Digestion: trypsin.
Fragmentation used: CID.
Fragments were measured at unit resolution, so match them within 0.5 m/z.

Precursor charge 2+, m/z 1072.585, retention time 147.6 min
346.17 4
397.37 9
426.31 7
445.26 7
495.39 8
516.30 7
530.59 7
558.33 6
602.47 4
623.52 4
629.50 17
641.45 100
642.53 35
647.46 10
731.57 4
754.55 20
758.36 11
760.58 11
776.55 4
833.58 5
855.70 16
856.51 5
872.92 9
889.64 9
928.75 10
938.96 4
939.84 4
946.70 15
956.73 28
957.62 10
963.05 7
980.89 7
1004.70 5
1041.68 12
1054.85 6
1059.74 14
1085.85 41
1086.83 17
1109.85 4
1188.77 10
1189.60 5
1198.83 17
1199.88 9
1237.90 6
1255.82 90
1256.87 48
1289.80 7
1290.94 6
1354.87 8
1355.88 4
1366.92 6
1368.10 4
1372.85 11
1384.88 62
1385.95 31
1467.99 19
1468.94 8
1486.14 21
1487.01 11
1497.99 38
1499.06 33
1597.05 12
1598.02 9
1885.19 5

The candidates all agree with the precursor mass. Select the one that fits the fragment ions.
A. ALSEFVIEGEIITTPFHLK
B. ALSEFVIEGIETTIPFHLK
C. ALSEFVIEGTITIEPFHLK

B, which is ALSEFVIEGIETTIPFHLK. Matched ions (b and y): 16 for A, 21 for B and 14 for C.

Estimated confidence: confident
Peak labels:
y3: 397.37
y5-H2O: 623.52
b6-H2O: 629.50
y5: 641.45
y5 M+1: 642.53
b6: 647.46
y6: 754.55
b7: 760.58
y7: 855.70
y7 M+1: 856.51
y15^2+: 872.92
b8: 889.64
b9: 946.70
y8: 956.73
y8 M+1: 957.62
y17^2+: 980.89
b10-H2O: 1041.68
b10: 1059.74
y9: 1085.85
y9 M+1: 1086.83
b11: 1188.77
b11 M+1: 1189.60
y10: 1198.83
y10 M+1: 1199.88
y11-H2O: 1237.90
y11: 1255.82
y11 M+1: 1256.87
b12: 1289.80
b12 M+1: 1290.94
y12-H2O: 1366.92
y12-H2O M+1: 1368.10
b13-H2O: 1372.85
y12: 1384.88
y12 M+1: 1385.95
y13: 1497.99
y13 M+1: 1499.06
y14: 1597.05
y14 M+1: 1598.02
b17: 1885.19